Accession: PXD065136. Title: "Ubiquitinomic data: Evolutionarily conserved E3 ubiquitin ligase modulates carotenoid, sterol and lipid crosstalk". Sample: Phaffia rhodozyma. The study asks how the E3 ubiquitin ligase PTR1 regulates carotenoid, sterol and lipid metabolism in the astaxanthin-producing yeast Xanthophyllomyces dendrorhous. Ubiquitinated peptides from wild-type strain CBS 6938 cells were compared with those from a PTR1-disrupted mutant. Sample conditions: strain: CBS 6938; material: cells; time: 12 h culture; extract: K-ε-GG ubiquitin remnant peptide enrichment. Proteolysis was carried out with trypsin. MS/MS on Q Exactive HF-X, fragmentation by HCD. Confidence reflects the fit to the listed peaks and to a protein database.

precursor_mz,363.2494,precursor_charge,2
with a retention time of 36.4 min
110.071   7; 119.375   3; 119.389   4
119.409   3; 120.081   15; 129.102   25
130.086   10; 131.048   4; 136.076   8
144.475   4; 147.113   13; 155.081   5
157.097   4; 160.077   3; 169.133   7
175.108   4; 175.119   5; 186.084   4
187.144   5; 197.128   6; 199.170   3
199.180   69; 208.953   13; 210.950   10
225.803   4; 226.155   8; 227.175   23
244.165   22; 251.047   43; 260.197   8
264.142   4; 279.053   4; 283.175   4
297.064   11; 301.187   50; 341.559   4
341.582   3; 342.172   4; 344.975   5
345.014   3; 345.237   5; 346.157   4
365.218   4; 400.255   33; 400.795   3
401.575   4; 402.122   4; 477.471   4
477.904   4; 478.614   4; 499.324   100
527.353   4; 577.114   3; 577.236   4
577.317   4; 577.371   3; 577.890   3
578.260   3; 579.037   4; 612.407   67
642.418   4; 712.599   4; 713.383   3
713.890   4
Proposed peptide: ILVVGPK
Estimated probability: 99%
Mods: none
Molecular formula: C35H64N8O8
Precursor error: -0.6 ppm
Cleavages seen: 6 of 6
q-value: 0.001
Protein match: Mitochondrial carrier protein (A0A0F7SNF4)
Residues: 273-279
Stretches of unproven order: none
Peak annotations: y1-H2O = 129.102 | y1-NH3 = 130.086 | y1 = 147.113 | int GP = 155.081 | int VG = 157.097 | a2 = 199.180 | y2-H2O = 226.155 | b2 = 227.175 | y2 = 244.165 | y3-H2O = 283.175 | y3 = 301.187 | y4 = 400.255 | y5 = 499.324 | y6 = 612.407